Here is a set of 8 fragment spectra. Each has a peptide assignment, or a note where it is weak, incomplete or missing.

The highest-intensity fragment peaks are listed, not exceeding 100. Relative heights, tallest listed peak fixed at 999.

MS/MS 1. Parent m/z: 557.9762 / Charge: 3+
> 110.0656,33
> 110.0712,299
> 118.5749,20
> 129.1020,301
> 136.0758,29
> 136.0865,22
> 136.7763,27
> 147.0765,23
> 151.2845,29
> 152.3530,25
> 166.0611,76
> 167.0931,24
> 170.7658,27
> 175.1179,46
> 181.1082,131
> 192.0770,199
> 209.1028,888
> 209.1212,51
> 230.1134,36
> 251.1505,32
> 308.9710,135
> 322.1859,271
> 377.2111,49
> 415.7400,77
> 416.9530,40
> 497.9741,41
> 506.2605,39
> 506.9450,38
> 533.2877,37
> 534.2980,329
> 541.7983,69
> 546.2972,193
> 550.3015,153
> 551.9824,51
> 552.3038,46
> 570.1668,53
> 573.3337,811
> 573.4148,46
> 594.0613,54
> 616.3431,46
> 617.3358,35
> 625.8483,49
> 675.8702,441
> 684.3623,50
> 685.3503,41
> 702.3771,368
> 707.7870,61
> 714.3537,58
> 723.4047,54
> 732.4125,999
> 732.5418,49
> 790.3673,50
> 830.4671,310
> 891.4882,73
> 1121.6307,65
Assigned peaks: 732.4125 -> y12^2+, 209.1028 -> b2, 573.3337 -> y5, 675.8702 -> y11^2+, 702.3771 -> y6, 534.2980 -> y13^3+, 830.4671 -> y7, 110.0712 -> immonium H, 322.1859 -> b3, 550.3015 -> b9^2+, 181.1082 -> a2, 415.7400 -> y7^2+, 1121.6307 -> y9, 714.3537 -> b6, 723.4047 -> y12-18^2+, 684.3623 -> y6-18, 377.2111 -> y3, 175.1179 -> y1, 552.3038 -> prec-17^3+, 616.3431 -> y10-18^2+, 685.3503 -> y6-17, 506.2605 -> int(LTQY), 533.2877 -> b5-18, 230.1134 -> int(TQ), 251.1505 -> int(HL), 136.0758 -> immonium Y
Peptide: AHLTQYKKEPVTTR
Match probability: 99%

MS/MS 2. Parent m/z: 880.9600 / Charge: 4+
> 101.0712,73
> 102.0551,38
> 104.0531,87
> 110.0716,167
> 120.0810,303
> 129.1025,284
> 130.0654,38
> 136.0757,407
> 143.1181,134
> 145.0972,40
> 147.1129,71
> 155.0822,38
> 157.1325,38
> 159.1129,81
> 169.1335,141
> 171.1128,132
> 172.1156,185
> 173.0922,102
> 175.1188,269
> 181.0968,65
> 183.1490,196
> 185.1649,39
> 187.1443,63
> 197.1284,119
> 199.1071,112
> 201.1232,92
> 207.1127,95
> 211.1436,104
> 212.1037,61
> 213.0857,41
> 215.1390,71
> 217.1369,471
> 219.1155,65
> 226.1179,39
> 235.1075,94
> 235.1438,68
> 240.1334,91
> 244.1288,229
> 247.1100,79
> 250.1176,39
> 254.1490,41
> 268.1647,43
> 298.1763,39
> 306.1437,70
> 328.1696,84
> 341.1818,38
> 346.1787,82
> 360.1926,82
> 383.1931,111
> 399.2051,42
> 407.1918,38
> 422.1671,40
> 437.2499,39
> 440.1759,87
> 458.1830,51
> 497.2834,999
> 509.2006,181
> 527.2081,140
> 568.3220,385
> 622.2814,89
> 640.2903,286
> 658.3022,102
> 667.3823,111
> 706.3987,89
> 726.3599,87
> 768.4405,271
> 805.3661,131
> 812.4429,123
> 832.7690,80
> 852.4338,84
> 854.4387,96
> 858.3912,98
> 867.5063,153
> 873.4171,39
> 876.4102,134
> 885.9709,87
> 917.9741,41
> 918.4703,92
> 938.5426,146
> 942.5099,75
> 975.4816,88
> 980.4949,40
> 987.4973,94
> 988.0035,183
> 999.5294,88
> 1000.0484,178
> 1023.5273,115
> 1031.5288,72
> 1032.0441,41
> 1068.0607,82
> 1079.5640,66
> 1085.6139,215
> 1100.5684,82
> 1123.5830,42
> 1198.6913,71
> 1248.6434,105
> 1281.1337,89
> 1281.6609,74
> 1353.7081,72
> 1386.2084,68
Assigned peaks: 497.2834 -> y5, 568.3220 -> y6, 120.0810 -> immonium F, 768.4405 -> y8, 175.1188 -> y1, 1085.6139 -> y11, 867.5063 -> y9, 938.5426 -> y10, 667.3823 -> y7, 918.4703 -> b27^3+, 101.0712 -> a1, 1198.6913 -> y12, 268.1647 -> int(VAP), 226.1179 -> int(PGA), 102.0551 -> immonium E
Peptide: QQQ(deam)PQQQRGAAKEAAGKSSGPTSLFAVTVAPPGAR
Match probability: 25%
Other candidates: QQ(deam)QPQQQRGAAKEAAGKSSGPTSLFAVTVAPPGAR, 25%; QQQPQ(deam)QQRGAAKEAAGKSSGPTSLFAVTVAPPGAR, 10%; QQQPQQQ(deam)RGAAKEAAGKSSGPTSLFAVTVAPPGAR, 10%

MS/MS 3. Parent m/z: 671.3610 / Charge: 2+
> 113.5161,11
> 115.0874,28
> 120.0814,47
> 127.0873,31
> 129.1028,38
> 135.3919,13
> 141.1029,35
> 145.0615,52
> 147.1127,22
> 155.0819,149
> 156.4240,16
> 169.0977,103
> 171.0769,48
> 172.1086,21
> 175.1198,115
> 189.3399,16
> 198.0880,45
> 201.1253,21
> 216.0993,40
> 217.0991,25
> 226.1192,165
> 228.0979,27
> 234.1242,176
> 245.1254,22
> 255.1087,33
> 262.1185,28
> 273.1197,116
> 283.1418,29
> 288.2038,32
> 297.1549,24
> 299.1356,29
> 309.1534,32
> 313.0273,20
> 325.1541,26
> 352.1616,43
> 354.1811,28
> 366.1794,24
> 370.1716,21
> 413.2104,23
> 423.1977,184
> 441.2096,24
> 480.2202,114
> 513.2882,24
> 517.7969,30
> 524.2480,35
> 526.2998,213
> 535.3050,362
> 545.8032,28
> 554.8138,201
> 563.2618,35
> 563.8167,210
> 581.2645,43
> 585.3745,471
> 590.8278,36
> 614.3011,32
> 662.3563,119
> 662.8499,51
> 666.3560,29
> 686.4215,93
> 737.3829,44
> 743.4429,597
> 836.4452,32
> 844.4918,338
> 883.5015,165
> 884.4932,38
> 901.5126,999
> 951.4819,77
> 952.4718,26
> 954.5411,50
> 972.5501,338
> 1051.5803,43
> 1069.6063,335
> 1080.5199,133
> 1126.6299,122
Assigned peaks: 901.5126 -> y9, 743.4429 -> y7, 585.3745 -> y5, 535.3050 -> y11^2+, 844.4918 -> y8, 972.5501 -> y10, 1069.6063 -> y11, 526.2998 -> y11-18^2+, 563.8167 -> y12^2+, 554.8138 -> y12-18^2+, 423.1977 -> b6-18, 226.1192 -> int(AGP), 883.5015 -> y9-18, 155.0819 -> int(GP), 1126.6299 -> y12, 662.3563 -> prec-18^2+, 273.1197 -> b4, 175.1198 -> y1, 480.2202 -> b7-18, 169.0977 -> int(PA), 686.4215 -> y6, 145.0615 -> b2, 662.8499 -> prec-17^2+, 954.5411 -> y10-18, 198.0880 -> b3-18, 581.2645 -> b8-18, 352.1616 -> b5-18, 216.0993 -> b3, 884.4932 -> y9-17, 590.8278 -> y13-17^2+, 141.1029 -> int(PA-28), 255.1087 -> b4-18, 288.2038 -> y2, 127.0873 -> int(GP-28), 283.1418 -> int(GAGP), 297.1549 -> int(AGPA), 441.2096 -> b6, 245.1254 -> a4, 370.1716 -> b5, 201.1253 -> int(SL)
Peptide: SGAGPAGTGTPSLLR
Match probability: 99%

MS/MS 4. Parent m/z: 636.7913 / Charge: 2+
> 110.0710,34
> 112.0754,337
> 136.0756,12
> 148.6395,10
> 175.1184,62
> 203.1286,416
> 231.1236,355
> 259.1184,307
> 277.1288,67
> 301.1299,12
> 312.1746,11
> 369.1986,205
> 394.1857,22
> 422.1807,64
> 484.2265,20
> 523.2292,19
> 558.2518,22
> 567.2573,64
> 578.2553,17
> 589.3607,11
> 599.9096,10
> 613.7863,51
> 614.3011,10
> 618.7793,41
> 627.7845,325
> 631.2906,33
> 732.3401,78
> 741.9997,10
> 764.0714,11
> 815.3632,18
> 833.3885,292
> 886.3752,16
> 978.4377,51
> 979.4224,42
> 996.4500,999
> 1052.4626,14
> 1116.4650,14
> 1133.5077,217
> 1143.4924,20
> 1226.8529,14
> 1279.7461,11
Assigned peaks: 996.4500 -> y8, 112.0754 -> a1, 627.7845 -> prec-18^2+, 259.1184 -> b2-18, 833.3885 -> y7, 1133.5077 -> y9, 369.1986 -> y3, 732.3401 -> y6, 277.1288 -> b2, 567.2573 -> y9^2+, 422.1807 -> b3-18, 175.1184 -> y1, 978.4377 -> y8-18, 979.4224 -> y8-17, 110.0710 -> immonium H, 631.2906 -> y5, 558.2518 -> y9-18^2+, 484.2265 -> y4, 523.2292 -> b4-18, 886.3752 -> b7-18, 136.0756 -> immonium Y, 301.1299 -> int(HY), 312.1746 -> y2
Peptide: (ac)-PHYTTFDGHR
Match probability: 99%

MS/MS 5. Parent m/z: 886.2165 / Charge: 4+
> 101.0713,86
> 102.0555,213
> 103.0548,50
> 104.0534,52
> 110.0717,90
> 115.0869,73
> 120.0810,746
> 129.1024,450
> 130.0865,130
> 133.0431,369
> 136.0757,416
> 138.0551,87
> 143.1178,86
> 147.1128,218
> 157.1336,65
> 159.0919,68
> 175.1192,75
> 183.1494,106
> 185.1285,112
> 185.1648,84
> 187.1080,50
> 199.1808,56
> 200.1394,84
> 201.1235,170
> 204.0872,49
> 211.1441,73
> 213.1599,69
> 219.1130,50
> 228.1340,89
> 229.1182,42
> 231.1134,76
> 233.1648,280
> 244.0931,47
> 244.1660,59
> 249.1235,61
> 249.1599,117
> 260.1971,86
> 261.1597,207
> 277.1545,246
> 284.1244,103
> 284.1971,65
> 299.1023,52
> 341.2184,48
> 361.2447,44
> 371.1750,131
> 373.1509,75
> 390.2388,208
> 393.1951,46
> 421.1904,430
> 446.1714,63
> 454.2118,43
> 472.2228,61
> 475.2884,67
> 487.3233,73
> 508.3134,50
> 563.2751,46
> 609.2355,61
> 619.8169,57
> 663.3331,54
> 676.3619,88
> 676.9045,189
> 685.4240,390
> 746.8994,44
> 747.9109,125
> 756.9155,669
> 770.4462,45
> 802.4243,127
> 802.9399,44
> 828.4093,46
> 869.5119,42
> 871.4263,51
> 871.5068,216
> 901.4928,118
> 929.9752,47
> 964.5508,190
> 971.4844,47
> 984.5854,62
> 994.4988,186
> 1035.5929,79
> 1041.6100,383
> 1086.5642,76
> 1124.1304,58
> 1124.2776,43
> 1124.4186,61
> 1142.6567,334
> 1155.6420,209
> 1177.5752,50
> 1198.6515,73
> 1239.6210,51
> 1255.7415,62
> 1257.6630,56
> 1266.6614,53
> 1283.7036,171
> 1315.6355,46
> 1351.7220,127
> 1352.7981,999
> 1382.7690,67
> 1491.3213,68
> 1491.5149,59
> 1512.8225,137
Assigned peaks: 1352.7981 -> y12, 120.0810 -> immonium F, 756.9155 -> y13^2+, 129.1024 -> y1-18, 421.1904 -> int(FIC(cam)), 136.0757 -> immonium Y, 685.4240 -> y6, 1041.6100 -> y9, 133.0431 -> immonium C(cam), 1142.6567 -> y10, 233.1648 -> int(FI-28), 147.1128 -> y1, 871.5068 -> y7, 261.1597 -> int(FI), 676.9045 -> y12^2+, 1512.8225 -> y13, 371.1750 -> int(IC(cam)P), 130.0865 -> y1-17, 747.9109 -> y13-18^2+, 183.1494 -> int(PL-28), 228.1340 -> int(IN), 260.1971 -> y2, 200.1394 -> int(IN-28), 211.1441 -> int(PL), 159.0919 -> immonium W, 475.2884 -> y4, 1255.7415 -> y11, 984.5854 -> y8, 472.2228 -> int(C(cam)PLT), 104.0534 -> immonium M, 187.1080 -> int(VS), 361.2447 -> y3
Peptide: (ac)-YSC(cam)KPGYVSRGGMRKFIC(cam)PLTGLWPINTLK
Match probability: 90%

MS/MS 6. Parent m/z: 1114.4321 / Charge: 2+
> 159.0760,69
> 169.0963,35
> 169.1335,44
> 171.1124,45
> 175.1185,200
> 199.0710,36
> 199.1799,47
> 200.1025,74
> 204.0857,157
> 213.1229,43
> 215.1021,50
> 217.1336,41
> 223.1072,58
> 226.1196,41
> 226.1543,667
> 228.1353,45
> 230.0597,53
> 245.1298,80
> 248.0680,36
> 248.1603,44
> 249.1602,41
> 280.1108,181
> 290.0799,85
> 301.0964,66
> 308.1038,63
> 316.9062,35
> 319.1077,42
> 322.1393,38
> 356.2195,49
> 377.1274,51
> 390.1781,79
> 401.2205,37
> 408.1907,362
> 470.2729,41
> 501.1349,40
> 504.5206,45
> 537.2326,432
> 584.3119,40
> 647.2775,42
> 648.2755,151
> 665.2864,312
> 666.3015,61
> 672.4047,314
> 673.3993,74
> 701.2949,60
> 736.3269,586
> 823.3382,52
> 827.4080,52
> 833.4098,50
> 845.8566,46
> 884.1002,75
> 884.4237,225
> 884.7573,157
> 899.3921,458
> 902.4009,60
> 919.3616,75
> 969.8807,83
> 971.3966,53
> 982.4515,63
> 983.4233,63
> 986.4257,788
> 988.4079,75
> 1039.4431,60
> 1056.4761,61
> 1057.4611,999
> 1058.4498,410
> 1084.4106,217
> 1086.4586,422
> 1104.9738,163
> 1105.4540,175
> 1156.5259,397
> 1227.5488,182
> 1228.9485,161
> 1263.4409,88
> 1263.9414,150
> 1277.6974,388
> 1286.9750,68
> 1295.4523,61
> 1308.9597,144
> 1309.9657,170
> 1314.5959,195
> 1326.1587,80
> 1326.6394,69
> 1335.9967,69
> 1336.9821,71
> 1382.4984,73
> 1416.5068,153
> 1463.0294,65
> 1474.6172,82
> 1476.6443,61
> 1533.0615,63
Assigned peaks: 1057.4611 -> y9, 986.4257 -> y8, 736.3269 -> y6, 899.3921 -> y7, 537.2326 -> y4, 1156.5259 -> y10, 408.1907 -> y3, 665.2864 -> y5, 1314.5959 -> y12, 280.1108 -> int(C(cam)F-28), 290.0799 -> a2, 1474.6172 -> y13, 390.1781 -> y3-18, 200.1025 -> int(AQ), 159.0760 -> int(SA), 301.0964 -> int(C(cam)SA-18), 308.1038 -> int(C(cam)F), 1039.4431 -> y9-18, 230.0597 -> int(C(cam)S-18), 171.1124 -> int(AV), 248.1603 -> y2, 319.1077 -> int(C(cam)SA), 647.2775 -> y5-18, 322.1393 -> int(ASY), 248.0680 -> int(C(cam)S)
Peptide: (ac)-DC(cam)EC(cam)FC(cam)SAVASYAQEC(cam)TK
Match probability: 90%

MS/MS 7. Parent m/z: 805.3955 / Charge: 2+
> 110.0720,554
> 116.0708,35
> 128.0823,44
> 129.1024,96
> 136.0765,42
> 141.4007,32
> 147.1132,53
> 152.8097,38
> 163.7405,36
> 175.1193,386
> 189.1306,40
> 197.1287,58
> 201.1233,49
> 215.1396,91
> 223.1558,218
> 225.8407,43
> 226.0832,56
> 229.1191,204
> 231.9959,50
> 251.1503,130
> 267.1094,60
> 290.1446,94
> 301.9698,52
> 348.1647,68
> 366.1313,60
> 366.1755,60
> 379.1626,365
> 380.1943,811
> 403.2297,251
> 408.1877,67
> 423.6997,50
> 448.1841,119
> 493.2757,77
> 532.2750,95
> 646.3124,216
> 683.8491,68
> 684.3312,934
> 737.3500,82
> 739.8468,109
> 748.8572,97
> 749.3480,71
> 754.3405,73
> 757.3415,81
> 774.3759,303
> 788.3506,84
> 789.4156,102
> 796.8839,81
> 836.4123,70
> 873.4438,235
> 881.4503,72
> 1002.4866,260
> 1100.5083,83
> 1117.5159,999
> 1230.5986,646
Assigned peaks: 1117.5159 -> y9, 684.3312 -> y11^2+, 380.1943 -> b3, 1230.5986 -> y10, 110.0720 -> immonium H, 175.1193 -> y1, 774.3759 -> y6, 1002.4866 -> y8, 403.2297 -> y3, 873.4438 -> y7, 223.1558 -> int(HI-28), 646.3124 -> y5, 229.1191 -> int(ID), 251.1503 -> int(HI), 739.8468 -> y12-18^2+, 748.8572 -> y12^2+, 532.2750 -> y4, 290.1446 -> y2, 215.1396 -> a2, 737.3500 -> b6, 796.8839 -> prec-17^2+, 757.3415 -> y6-17, 493.2757 -> b4, 836.4123 -> b7, 366.1755 -> int(HID), 267.1094 -> int(EH), 201.1233 -> int(ID-28)
Peptide: IEHIDEVQNEIDR
Match probability: 99%

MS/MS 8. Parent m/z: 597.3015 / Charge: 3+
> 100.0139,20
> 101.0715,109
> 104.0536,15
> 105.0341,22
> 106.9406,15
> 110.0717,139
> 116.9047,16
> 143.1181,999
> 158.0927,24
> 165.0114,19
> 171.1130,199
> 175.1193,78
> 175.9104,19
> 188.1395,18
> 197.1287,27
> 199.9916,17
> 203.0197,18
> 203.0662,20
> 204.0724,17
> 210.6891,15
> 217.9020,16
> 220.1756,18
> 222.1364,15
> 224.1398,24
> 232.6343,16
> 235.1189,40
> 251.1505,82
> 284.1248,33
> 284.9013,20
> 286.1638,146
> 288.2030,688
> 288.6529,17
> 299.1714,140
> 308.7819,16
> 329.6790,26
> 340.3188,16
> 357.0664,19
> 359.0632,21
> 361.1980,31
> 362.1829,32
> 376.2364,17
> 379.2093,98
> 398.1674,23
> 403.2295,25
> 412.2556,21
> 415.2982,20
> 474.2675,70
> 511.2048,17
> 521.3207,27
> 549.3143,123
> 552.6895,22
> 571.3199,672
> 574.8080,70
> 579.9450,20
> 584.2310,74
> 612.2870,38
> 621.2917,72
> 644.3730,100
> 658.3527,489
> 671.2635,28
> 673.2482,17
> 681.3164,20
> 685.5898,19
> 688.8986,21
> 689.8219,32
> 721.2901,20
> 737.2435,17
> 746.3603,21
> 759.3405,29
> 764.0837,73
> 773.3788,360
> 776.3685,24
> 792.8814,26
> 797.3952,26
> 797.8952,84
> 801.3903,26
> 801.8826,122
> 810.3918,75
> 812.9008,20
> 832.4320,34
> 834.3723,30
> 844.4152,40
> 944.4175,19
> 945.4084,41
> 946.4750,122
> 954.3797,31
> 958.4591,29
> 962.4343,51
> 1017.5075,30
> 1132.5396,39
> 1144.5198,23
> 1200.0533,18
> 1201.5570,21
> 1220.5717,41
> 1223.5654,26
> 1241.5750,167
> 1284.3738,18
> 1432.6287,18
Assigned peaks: 143.1181 -> a2, 288.2030 -> y2, 571.3199 -> y5, 658.3527 -> y6, 773.3788 -> y7, 171.1130 -> b2, 1241.5750 -> y12, 286.1638 -> y5^2+, 299.1714 -> b3, 110.0717 -> immonium H, 549.3143 -> b5, 946.4750 -> b9, 801.8826 -> y15-17^2+, 101.0715 -> immonium Q, 379.2093 -> int(QLH), 251.1505 -> int(LH), 175.1193 -> y1, 810.3918 -> y15^2+, 584.2310 -> int(PGENAD), 621.2917 -> y12^2+, 474.2675 -> y4, 844.4152 -> y8, 235.1189 -> int(HP), 1132.5396 -> b11, 612.2870 -> y12-18^2+, 832.4320 -> b8, 284.1248 -> int(PGE), 689.8219 -> y13^2+, 1017.5075 -> b10, 958.4591 -> y9, 521.3207 -> a5, 329.6790 -> y6^2+, 801.3903 -> y15-18^2+, 1223.5654 -> y12-18, 403.2295 -> y3, 158.0927 -> y1-17, 1144.5198 -> y11, 398.1674 -> int(PGEN), 746.3603 -> y14^2+, 412.2556 -> b4, 1201.5570 -> b12-18, 203.0662 -> int(DS)
Peptide: GIQLHPGENADSPADIR
Match probability: 99%

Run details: The sample is from Homo sapiens. Ion dissociation was performed by HCD.